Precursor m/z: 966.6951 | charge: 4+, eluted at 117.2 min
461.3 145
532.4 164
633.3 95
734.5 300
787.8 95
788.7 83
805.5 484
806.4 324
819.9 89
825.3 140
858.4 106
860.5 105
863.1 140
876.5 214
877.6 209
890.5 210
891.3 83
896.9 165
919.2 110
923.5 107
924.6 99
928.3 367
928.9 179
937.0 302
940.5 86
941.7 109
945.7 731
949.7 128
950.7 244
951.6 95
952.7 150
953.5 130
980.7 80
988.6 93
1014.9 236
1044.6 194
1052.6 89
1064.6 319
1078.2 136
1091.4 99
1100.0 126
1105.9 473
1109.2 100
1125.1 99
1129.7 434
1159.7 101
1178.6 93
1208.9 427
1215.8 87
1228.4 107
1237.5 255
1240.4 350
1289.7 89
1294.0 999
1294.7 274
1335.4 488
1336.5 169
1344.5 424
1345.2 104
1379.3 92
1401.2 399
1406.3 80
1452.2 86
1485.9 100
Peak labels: no ion series assigned
Rank 1: no reliable match
Measured neutral mass: 3862.751 Da

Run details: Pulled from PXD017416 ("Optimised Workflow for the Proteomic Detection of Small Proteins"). Species sampled: Bacillus subtilis subsp. subtilis str. 168. Sample conditions: strain: 168 trp+; material: cells; extract: Lys-C digest; method: LTQ Orbitrap Elite, CID. Which fragmentation method? CID. Low-resolution MS/MS; allow 0.5 m/z on fragment masses.